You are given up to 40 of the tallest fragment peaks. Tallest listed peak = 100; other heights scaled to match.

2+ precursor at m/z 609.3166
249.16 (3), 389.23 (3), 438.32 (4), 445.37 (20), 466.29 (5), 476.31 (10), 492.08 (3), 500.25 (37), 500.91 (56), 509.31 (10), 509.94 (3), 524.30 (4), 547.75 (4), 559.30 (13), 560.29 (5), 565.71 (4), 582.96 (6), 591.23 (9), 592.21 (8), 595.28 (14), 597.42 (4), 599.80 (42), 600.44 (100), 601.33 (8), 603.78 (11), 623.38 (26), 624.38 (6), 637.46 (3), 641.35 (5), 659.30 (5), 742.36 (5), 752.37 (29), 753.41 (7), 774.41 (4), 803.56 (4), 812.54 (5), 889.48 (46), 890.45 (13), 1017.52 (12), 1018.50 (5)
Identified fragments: 389.23 -> y3, 476.31 -> y4, 623.38 -> y5, 752.37 -> y6, 889.48 -> y7, 445.37 -> y7²⁺, 1017.52 -> y8, 509.31 -> y8²⁺, 466.29 -> b4, 595.28 -> b5, 742.36 -> b6, 500.25 -> y8-H2O²⁺, 438.32 -> a4, 600.44 -> p-H2O²⁺, 624.38 -> y5 M+1, 753.41 -> y6 M+1, 890.45 -> y7 M+1, 1018.50 -> y8 M+1
First choice: SIQHEFSLTR
Confidence: 99%
Molecular formula: C53H84N16O17
Monoisotopic mass: 1216.6200 Da
Precursor mass error: -1.1 ppm
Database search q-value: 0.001
From protein: Thy-1 membrane glycoprotein (Thy1, P01831)
Residues: 48-57
Organism: Mus musculus
Measured neutral mass: 1216.619 Da
Residues whose order the peaks leave open: S1-I2, L8-R10

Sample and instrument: In terms of species, the sample is from Mus musculus. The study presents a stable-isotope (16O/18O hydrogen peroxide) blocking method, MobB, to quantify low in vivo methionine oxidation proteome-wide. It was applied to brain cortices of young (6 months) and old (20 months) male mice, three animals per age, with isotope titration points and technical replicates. Conditions of this sample: strain: C57BL/6; material: brain cortex. Digested with trypsin. The measurements used Orbitrap Fusion Lumos as the mass spectrometer and CID for fragmentation. The fragment scans are low resolution (about ±0.5 m/z).